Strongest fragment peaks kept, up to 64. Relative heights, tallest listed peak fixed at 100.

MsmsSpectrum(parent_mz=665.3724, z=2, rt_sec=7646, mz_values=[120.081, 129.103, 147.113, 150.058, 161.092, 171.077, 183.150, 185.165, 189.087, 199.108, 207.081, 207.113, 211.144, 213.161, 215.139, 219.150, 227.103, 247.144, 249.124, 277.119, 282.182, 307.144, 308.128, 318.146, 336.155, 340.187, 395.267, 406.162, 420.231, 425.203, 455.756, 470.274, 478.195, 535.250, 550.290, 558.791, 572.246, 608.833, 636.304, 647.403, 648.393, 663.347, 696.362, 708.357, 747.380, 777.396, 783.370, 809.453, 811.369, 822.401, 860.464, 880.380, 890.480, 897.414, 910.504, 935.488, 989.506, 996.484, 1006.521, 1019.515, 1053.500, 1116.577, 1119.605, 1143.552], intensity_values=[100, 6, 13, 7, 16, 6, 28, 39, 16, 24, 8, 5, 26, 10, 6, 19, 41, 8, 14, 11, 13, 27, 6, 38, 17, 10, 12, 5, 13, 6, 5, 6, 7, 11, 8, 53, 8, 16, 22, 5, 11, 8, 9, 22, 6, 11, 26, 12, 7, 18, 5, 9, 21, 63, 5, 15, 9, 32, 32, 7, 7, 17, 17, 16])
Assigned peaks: 1006.521 is y(9), 183.150 is a(2), 211.144 is b(2), 708.357 is y(6), 822.401 is y(7), 1119.605 is y(10), 608.833 is y(11)^2, 935.488 is y(8), 147.113 is y(1), 395.267 is b(4), 425.203 is y(3), 129.103 is y(1)-18
Potential peptides:
  LPIAINPSVYDK 99%
Mods: none | Elemental formula: C62H100N14O18 | Precursor mass error: -2.8 ppm | Explained intensity: 19% | Bond coverage: 8 of 11 | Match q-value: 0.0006 | Measured neutral mass: 1328.730 Da
Probably co-isolated: TSFVNFTDIC[Carbamidomethyl]K (2+), giving 189.087 is b(2), 307.144 is y(2), 336.155 is b(3), 420.231 is y(3), 636.304 is y(5), 783.370 is y(6), 897.414 is y(7), 996.484 is y(8), 1143.552 is y(9)

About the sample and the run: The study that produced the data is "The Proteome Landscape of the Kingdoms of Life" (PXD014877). Experimental condition: organism: Gallus gallus; fraction: high-pH fraction 7. The digest was prepared with trypsin. The peptide ions were fragmented by HCD; the mass spectrometer was Q Exactive.